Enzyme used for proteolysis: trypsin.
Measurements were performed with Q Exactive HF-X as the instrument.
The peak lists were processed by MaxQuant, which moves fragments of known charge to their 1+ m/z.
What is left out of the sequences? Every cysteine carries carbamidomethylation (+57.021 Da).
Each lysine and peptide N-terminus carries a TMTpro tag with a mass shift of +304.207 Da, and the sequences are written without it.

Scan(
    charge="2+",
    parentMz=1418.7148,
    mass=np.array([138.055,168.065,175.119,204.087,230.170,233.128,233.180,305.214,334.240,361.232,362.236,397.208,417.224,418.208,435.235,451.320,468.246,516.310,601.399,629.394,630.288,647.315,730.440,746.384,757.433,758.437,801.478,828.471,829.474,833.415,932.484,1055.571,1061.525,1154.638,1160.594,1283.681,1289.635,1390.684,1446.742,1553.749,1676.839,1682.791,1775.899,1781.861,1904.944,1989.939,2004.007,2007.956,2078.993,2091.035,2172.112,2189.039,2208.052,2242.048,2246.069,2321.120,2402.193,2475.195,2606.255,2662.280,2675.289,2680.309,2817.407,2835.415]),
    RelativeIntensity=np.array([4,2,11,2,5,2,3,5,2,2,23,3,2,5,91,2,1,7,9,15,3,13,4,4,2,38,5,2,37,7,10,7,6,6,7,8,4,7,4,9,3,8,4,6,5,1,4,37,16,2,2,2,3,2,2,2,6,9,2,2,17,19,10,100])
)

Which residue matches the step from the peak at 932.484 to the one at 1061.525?
The separation is 129.041, consistent with glutamate (E) at residue mass 129.043.

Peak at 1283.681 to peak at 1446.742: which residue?
A gap of 163.061 fits tyrosine (Y), residue mass 163.063.

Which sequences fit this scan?
GPGLEAPEVEYTEVEVSVPDPYR
Confidence: very strong

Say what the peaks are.
175.119 y1, 305.214 cleaved tag, 334.240 a1, 362.236 b1, 397.208 internal PGLE, 417.224 y3-H2O, 418.208 y3-NH3, 435.235 y3, 468.246 internal PGLEA, 516.310 b3, 601.399 a4, 629.394 b4, 630.288 y5-NH3, 647.315 y5, 730.440 a5, 746.384 y6, 758.437 b5, 801.478 a6, 829.474 b6, 833.415 y7, 932.484 y8, 1055.571 b8, 1061.525 y9, 1154.638 b9, 1160.594 y10, 1283.681 b10, 1289.635 y11, 1390.684 y12, 1446.742 b11, 1553.749 y13, 1676.839 b13, 1682.791 y14, 1775.899 b14, 1781.861 y15, 1904.944 b15, 1989.939 y17-H2O, 2004.007 b16, 2007.956 y17, 2078.993 y18, 2091.035 b17, 2172.112 b18-H2O, 2208.052 y19, 2321.120 y20, 2402.193 b20, 2475.195 y22